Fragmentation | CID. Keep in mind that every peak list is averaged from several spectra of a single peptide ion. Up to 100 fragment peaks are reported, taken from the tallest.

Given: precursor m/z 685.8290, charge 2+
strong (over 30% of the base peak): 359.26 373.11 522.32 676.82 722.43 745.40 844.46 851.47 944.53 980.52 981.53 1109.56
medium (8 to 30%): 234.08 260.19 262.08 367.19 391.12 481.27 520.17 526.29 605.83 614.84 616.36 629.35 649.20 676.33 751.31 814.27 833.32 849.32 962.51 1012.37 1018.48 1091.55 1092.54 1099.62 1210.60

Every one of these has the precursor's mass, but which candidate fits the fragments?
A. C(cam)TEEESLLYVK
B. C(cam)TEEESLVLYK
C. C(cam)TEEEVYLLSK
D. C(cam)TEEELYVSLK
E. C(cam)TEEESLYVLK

E fits best. Matched ions (b and y): 12 for A, 12 for B, 10 for C, 11 for D and 14 for E.

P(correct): 99%
Fragment assignments: a2 = 234.08 | y2 = 260.19 | b2 = 262.08 | y3 = 359.26 | b3-H2O = 373.11 | b3 = 391.12 | b4 = 520.17 | y4 = 522.32 | b5 = 649.20 | precursor-H2O(2+) = 676.82 | y6 = 722.43 | b7 = 849.32 | y7 = 851.47 | y8-H2O = 962.51 | y8 = 980.52 | y8 isotope = 981.53 | b8 = 1012.37 | y9-H2O = 1091.55 | y9-NH3 = 1092.54 | y9 = 1109.56 | y10 = 1210.60